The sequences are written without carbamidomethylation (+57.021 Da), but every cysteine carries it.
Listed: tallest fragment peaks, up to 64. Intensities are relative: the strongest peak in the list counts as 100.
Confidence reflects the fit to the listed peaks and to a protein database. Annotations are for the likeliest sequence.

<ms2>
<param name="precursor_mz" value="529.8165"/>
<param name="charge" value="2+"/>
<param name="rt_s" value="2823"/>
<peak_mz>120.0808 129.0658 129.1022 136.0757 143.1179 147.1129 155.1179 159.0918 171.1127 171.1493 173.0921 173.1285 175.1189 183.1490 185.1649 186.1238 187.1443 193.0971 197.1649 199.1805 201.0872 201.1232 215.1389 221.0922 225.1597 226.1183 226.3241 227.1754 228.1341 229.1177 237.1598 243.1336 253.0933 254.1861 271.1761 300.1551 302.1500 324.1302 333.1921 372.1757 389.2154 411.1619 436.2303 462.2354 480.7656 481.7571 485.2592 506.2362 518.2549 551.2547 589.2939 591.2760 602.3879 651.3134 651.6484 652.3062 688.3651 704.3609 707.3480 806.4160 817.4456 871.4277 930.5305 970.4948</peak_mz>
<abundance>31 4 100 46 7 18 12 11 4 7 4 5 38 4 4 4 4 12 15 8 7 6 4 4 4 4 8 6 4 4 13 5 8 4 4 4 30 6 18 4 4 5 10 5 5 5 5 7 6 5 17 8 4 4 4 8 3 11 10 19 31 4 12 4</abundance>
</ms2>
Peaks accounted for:
y1 147.1129
y2 333.1921
y3 462.2354
y4 591.2760
y5 704.3609
y6 817.4456
y7 930.5305
y1-H2O 129.1022
b2-NH3 225.1597
imm(W) 159.0918
Candidates, best first:
1) KILIEEWK (prob. 0.99)
PTMs: none | Elemental formula: C51H83N11O13 | Calculated monoisotopic mass: 1057.6172 Da | Precursor mass error: +1.2 ppm | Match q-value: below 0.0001 | Protein: Glucosidase 2 subunit beta (Prkcsh, F7EM53) | Location: 141-148 | Taxon: Rattus norvegicus | Measured neutral mass: 1057.618 Da

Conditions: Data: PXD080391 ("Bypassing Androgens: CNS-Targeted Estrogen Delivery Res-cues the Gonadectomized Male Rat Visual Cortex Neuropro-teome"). The sample was prepared from Rattus norvegicus. Recorded for this sample: strain: Brown Norway; material: visual cortex; treatment: orchiectomy. Enzyme: trypsin. The experiment used Orbitrap Exploris 480 as its mass spectrometer.